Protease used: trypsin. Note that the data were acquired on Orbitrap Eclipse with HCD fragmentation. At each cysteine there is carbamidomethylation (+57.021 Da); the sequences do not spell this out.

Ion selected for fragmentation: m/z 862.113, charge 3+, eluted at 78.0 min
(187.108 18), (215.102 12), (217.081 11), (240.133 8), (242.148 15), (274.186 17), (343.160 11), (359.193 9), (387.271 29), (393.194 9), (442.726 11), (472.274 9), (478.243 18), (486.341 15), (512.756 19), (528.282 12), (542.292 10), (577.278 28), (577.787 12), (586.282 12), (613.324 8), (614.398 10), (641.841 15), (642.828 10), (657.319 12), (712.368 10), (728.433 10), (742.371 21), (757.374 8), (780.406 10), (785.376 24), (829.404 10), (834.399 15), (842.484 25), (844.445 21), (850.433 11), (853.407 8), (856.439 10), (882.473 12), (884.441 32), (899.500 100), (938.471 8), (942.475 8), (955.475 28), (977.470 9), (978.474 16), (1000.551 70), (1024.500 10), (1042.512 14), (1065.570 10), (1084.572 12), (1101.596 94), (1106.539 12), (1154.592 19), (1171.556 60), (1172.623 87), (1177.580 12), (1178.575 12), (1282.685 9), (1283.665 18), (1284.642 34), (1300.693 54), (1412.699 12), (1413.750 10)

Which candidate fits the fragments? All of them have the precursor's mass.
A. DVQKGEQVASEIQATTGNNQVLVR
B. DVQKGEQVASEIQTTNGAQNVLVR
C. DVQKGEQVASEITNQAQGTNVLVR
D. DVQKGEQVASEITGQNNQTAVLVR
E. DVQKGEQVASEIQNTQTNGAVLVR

A
Series b and y, matched ions: 28 for A, 23 for B, 20 for C, 19 for D and 23 for E.

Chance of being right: 99%
Fragment matches:
a2 187.108
b2 215.102
internal SE 217.081
internal IQ 242.148
y2 274.186
b3 343.160
y3 387.271
b7^2 393.194
b8^2 442.726
b9^2 478.243
y4 486.341
b10-H2O^2 512.756
b5 528.282
y10-H2O^2 542.292
b11-H2O^2 577.278
b11^2 586.282
y5 614.398
y12-H2O^2 641.841
b12^2 642.828
b6 657.319
y6 728.433
b14^2 742.371
b7 785.376
y7 842.484
p-NH3^3 856.439
y8-NH3 882.473
b8 884.441
y8 899.500
b9 955.475
b19-NH3^2 977.470
y9 1000.551
b10-H2O 1024.500
b10 1042.512
y10-NH3 1084.572
y10 1101.596
b11 1171.556
y11 1172.623
y12-H2O 1282.685
y12-NH3 1283.665
b12 1284.642
y12 1300.693
b13 1412.699